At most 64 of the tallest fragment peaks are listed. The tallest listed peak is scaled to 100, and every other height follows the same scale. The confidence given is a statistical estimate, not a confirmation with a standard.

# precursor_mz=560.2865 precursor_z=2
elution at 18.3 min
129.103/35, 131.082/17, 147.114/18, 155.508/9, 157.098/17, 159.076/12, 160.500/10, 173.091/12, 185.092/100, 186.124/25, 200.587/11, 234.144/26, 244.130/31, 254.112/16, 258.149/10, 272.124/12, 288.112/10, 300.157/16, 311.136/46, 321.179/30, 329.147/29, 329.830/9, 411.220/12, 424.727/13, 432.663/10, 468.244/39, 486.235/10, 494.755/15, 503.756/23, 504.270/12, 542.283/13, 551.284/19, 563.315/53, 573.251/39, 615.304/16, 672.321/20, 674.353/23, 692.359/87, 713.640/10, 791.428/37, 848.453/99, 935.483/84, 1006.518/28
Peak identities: 147.114 -> y1+; 234.144 -> y2+; 321.179 -> y3+; 563.315 -> y4+; 692.359 -> y5+; 791.428 -> y6+; 848.453 -> y7+; 424.727 -> y7++; 935.483 -> y8+; 468.244 -> y8++; 1006.518 -> y9+; 503.756 -> y9++; 185.092 -> b2+; 272.124 -> b3+; 329.147 -> b4+; 129.103 -> y1-H2O+; 674.353 -> y5-H2O+; 494.755 -> y9-H2O++; 254.112 -> b3-H2O+; 311.136 -> b4-H2O+; 157.098 -> a2+; 244.130 -> a3+; 551.284 -> parent-H2O++; 131.082 -> internal AS-CO; 159.076 -> internal AS
Candidates, best first:
  [Acetyl]-AASGVEK[GG]SSK (almost certain, 99%)
Mods: acetylation on the N-terminus and a diglycine remnant of ubiquitin on K7 | Elemental formula: C45H78N14O19 | Calculated mass: 1118.5568 Da | Matched intensity: 78% | Backbone bonds with an ion: 9 of 9 | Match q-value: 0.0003 | Observed mass: 1118.558 Da

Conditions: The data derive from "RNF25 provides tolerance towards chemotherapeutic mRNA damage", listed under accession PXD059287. Sampled organism(s): Homo sapiens. Experimental condition: strain: HAP1; material: cells; dose: 5 µM; time: 4 hours; extract: diGly (ubiquitin remnant) peptide enrichment. Digest: trypsin. MS2 spectra: HCD, acquired on Q Exactive Plus.